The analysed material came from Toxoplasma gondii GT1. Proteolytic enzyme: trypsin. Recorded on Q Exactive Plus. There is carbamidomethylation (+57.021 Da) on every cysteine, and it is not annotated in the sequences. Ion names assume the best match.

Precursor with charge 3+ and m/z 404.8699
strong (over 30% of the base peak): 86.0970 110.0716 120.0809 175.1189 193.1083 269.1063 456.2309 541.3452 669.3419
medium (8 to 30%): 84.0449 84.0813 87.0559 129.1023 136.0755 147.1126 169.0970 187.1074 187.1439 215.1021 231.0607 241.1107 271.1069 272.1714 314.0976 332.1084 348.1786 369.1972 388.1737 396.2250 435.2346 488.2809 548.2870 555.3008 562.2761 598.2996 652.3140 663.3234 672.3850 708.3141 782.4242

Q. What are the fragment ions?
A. {"175.1189": "y1", "369.1972": "y3", "456.2309": "y4", "555.3008": "y5", "669.3419": "y6", "782.4242": "y7", "215.1021": "b2", "652.3140": "y6-NH3", "187.1074": "a2", "314.0976": "internal DDT-H2O", "332.1084": "internal DDT", "86.0970": "Imm-L/I", "87.0559": "Imm-N", "110.0716": "Imm-H"}

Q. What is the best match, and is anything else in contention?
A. VDDTLNVSGHR
Confidence: confident
Not ruled out: none

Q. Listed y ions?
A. y1, y3, y4, y5, y6 and y7.